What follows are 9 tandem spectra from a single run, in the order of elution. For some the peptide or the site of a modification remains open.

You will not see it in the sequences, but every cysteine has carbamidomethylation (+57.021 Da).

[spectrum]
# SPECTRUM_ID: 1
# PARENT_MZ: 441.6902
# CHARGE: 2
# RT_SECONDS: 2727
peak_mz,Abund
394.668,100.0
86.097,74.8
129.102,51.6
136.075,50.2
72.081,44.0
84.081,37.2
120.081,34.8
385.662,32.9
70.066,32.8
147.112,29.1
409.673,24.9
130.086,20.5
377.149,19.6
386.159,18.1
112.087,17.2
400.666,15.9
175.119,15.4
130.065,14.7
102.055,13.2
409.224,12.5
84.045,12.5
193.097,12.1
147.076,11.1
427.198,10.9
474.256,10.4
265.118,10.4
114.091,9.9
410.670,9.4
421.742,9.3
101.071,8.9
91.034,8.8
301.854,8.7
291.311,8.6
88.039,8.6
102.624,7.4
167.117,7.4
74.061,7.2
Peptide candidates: no peptide assigned

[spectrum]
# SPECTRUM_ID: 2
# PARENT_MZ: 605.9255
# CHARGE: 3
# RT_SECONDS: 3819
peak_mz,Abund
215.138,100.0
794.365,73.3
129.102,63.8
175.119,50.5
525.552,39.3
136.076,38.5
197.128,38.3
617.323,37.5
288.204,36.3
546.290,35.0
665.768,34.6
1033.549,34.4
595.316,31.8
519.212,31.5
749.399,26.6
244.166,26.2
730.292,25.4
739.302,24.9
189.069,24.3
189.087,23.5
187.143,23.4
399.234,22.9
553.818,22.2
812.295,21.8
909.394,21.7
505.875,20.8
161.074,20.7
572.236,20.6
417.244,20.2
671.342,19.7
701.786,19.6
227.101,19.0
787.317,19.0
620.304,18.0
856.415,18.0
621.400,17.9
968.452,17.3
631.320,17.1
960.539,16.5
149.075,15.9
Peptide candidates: no peptide assigned

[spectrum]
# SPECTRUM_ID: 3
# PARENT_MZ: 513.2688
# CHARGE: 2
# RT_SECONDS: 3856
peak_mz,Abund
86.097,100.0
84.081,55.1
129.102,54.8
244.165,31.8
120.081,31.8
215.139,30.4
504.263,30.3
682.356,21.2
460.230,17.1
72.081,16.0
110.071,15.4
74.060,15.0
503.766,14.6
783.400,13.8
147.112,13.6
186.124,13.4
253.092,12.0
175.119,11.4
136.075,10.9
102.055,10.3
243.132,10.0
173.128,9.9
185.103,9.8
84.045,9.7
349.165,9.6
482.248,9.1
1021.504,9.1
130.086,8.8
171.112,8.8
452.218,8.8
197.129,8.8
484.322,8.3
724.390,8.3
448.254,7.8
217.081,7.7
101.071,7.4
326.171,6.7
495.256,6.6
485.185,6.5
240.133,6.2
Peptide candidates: none found

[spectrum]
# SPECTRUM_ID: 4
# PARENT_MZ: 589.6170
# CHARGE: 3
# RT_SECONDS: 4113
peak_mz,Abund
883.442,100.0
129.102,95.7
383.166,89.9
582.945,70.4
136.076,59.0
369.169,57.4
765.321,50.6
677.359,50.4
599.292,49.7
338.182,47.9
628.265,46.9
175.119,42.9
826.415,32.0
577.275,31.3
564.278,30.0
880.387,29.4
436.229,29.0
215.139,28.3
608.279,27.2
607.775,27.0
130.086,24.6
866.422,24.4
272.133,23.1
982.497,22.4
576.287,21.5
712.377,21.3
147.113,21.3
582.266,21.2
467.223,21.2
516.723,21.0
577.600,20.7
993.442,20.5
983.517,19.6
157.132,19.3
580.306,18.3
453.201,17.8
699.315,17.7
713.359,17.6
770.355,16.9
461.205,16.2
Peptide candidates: no confident match

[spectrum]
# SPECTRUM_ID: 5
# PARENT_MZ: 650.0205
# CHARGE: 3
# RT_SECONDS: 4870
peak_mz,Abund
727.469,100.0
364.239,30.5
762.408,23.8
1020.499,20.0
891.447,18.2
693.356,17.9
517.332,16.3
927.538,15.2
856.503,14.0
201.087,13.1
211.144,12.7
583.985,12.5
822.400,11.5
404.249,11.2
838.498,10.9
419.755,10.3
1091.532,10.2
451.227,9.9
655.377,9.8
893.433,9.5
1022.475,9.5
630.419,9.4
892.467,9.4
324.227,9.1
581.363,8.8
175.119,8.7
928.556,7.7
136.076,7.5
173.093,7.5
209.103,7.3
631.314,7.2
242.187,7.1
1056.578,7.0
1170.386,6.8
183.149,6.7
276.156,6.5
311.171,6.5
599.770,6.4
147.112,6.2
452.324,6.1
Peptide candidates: no reliable match
Seems to contain ions of: TPHAEILEEAEPLLKEK (3+), giving y1 = 147.112 | y2 = 276.156 | y3 = 404.249 | y4 = 517.332 | y5 = 630.419 | y6 = 727.469 | b9 = 1020.499 | b10 = 1091.532

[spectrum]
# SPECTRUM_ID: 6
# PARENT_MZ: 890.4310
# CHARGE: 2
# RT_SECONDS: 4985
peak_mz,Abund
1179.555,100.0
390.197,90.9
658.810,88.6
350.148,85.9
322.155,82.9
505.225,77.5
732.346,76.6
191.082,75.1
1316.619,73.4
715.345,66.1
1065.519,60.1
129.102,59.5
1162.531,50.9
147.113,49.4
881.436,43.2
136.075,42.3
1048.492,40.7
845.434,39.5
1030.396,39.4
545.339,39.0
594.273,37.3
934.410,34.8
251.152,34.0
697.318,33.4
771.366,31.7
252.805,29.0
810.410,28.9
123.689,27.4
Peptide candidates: not identified

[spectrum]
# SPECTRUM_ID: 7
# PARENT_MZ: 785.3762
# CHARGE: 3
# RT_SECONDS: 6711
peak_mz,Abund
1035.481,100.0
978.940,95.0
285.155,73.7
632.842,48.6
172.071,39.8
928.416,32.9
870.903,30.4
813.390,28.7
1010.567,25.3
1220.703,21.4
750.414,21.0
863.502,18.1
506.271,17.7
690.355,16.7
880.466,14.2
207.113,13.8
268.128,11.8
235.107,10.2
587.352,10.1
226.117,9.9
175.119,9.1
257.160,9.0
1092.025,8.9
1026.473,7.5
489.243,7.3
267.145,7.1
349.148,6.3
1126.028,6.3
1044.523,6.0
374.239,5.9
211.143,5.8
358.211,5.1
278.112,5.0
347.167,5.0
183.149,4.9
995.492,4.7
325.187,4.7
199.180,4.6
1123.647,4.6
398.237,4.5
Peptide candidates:
#1 NGLLTDDMDDLRDFQVPYAR | probable
Precursor mass error: +2.5 ppm; Intensity explained: 78%; Stretches of unproven order: N1-G2, M8-D9, L11-R12, F14-V16, P17-A19
Annotation: b2 = 172.071 | y1 = 175.119 | int YA-CO = 207.113 | int YA = 235.107 | a3 = 257.160 | b3-H2O = 267.145 | b3-NH3 = 268.128 | b3 = 285.155 | int QVP = 325.187 | b4 = 398.237 | y4-NH3 = 489.243 | y4 = 506.271 | y10^2+ = 632.842 | y11^2+ = 690.355 | y13^2+ = 813.390 | y14^2+ = 870.903 | y7 = 880.466 | y15^2+ = 928.416 | y16^2+ = 978.940 | y8 = 995.492 | y17-H2O^2+ = 1026.473 | y17^2+ = 1035.481 | y18^2+ = 1092.025

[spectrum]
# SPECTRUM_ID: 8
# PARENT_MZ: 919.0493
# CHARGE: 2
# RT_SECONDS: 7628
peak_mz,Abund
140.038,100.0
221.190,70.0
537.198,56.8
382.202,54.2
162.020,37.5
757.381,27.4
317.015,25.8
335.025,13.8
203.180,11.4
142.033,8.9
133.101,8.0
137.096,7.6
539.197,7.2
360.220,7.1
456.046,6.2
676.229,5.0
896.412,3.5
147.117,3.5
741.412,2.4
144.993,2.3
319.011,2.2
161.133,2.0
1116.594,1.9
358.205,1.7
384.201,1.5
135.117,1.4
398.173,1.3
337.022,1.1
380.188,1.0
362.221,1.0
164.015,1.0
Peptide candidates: none found

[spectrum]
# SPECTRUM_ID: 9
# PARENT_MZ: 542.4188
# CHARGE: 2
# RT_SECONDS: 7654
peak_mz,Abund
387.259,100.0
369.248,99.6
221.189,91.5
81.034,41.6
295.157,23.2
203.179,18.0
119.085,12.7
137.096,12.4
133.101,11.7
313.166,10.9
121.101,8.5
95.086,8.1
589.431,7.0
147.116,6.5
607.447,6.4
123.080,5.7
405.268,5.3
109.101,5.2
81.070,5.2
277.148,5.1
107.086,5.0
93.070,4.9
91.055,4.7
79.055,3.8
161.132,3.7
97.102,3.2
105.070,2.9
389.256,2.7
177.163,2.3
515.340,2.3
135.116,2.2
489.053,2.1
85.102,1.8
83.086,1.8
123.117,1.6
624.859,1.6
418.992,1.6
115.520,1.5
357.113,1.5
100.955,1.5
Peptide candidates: unidentified

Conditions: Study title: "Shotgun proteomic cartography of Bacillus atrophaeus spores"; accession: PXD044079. Species sampled: Bacillus atrophaeus ATCC 9372. Sample conditions: strain: ATCC 9372; material: spores; extract: SDS-PAGE single band, trypsin digest. Protease: trypsin. The mass spectrometer used for acquisition was Q Exactive HF.